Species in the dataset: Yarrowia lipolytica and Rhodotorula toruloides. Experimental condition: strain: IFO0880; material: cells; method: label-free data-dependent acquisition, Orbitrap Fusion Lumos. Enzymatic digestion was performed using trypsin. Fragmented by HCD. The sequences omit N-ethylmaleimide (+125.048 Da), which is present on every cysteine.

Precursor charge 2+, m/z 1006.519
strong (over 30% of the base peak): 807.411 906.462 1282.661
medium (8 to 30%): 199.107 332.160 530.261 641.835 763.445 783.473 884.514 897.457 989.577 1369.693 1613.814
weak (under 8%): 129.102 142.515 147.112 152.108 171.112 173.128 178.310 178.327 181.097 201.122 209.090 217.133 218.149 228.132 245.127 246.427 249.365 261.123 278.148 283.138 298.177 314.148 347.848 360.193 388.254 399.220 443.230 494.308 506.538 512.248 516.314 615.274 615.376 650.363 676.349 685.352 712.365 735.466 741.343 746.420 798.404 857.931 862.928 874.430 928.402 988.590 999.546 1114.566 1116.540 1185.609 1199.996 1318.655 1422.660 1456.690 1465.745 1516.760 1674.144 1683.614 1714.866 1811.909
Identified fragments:
ion	m/z
y1	147.112
y2	218.149
y4	388.254
y5	516.314
y6	615.376
y8	783.473
y9	884.514
y10	999.546
y11	1114.566
y12	1185.609
y13	1282.661
y13 2+	641.835
y14	1369.693
y14 2+	685.352
y15	1516.760
y16	1613.814
y16 2+	807.411
y17	1714.866
y17 2+	857.931
y18	1811.909
y18 2+	906.462
b2	201.122
b3	298.177
b4	399.220
y1-H2O	129.102
y14-H2O 2+	676.349
y16-H2O 2+	798.404
y18-H2O 2+	897.457
b7-H2O	712.365
a2	173.128
AV internal	171.112
PT-H2O internal	181.097
PT internal	199.107
PF-CO internal	217.133
VQ internal	228.132
PF internal	245.127
PFS-H2O internal	314.148
PFS internal	332.160
PTPF internal	443.230
PTPFS internal	530.261
PFSPAD internal	615.274
Suggested sequence: SIPTPFSPADDTPAVQGLAK
Probability correct: 0.99
Elemental formula: C90H142N22O30
Backbone bonds with an ion: 16 of 19
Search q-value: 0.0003
Neutral mass: 2011.023 Da